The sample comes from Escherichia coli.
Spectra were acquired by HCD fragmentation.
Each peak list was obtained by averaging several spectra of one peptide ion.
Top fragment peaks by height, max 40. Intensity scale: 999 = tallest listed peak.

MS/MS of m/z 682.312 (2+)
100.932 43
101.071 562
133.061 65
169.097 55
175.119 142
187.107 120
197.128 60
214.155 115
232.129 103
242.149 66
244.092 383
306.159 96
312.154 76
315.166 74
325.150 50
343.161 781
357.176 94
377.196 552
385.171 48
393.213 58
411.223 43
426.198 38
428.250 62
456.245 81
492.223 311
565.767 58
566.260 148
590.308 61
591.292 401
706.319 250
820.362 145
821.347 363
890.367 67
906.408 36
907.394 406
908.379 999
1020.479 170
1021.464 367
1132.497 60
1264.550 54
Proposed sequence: VDQLSN[Deamidated]DVN[Deamidated]AMR
Assignment confidence: high, 99%
Not ruled out: none
Calculated monoisotopic mass: 1362.6085 Da
Share of listed intensity explained: 81%
From protein: Major outer membrane lipoprotein Lpp (lpp, P69776)
Position in protein: 41-52
Protein's organism: Escherichia coli
Order not fixed by the main ion series: D2-Q3
Labelled peaks: 101.07 -> immonium Q; 175.12 -> y1; 187.11 -> a2; 214.16 -> internal-QL-CO; 242.15 -> internal-QL; 244.09 -> internal-DQ; 306.16 -> y2; 315.17 -> a3; 325.15 -> b3-H2O; 343.16 -> b3; 357.18 -> internal-DQL; 377.20 -> y3; 428.25 -> a4; 456.25 -> b4; 492.22 -> y4; 566.26 -> y10-H2O++; 591.29 -> y5; 706.32 -> y6; 821.35 -> y7; 890.37 -> y8-H2O; 908.38 -> y8; 1021.46 -> y9; 1132.50 -> y10-NH3; 1264.55 -> y11